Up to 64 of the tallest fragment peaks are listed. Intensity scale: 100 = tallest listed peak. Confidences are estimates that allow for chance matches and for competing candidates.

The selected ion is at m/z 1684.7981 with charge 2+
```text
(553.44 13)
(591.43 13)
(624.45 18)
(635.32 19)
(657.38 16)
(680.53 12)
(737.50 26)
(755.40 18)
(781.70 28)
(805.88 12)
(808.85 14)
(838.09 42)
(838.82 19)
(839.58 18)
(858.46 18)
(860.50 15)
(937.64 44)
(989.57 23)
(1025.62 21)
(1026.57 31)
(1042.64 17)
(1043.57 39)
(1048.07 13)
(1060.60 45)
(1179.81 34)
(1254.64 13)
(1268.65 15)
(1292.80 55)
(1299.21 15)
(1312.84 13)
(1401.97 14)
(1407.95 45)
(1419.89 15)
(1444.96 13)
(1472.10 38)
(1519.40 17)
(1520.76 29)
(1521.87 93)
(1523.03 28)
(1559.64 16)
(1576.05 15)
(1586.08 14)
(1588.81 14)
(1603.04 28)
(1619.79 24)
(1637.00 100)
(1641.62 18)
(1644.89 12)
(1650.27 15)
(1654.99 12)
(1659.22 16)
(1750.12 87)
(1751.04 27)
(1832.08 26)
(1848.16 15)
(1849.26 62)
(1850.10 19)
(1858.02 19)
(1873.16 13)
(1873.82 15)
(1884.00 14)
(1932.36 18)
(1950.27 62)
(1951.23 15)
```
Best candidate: GQQINEGDFAPDFTVLDNDLNQVTLADYAGK
Confidence: confident, 99%
PTMs: none | Calculated mass: 3367.5844 Da | Error: -0.8 ppm | Intensity explained: 61% | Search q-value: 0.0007 | Source protein: Thiol peroxidase (tpx, P66954) | Protein's organism: Staphylococcus aureus | Neutral mass: 3367.582 Da | Order not fixed by the main ion series: G1-I4, N5-F9, P11-F13, N21-Q22, V23-T24, D27-K31
What each peak is:
553.44 y(5)
624.45 y(6)
737.50 y(7)
937.64 y(9)
989.57 b(9)
1042.64 b(10)-H2O
1043.57 b(10)-NH3
1060.60 b(10)
1179.81 y(11)
1254.64 b(12)-H2O
1292.80 y(12)
1407.95 y(13)
1419.89 b(13)
1472.10 y(27) 2+
1520.76 b(14)
1521.87 y(14)
1523.03 y(14) iso1
1619.79 b(15)
1637.00 y(15)
1750.12 y(16)
1751.04 y(16) iso1
1832.08 y(17)-NH3
1848.16 b(17)
1849.26 y(17)
1850.10 y(17) iso1
1950.27 y(18)
1951.23 y(18) iso1

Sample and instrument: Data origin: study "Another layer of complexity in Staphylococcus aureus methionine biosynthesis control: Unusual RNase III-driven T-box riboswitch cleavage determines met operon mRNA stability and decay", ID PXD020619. Organism: Staphylococcus aureus subsp. aureus str. Newman. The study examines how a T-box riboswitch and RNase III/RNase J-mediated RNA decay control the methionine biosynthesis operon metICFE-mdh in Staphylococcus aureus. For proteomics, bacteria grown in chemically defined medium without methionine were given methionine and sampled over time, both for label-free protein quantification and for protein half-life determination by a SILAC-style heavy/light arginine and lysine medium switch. Sample conditions: strain: Newman; material: cells; medium: chemically defined medium without methionine; treatment: methionine addition after methionine deprivation; dose: 10 mM methionine. The digesting enzyme was trypsin. Fragments were measured at unit resolution, so match them within 0.5 m/z.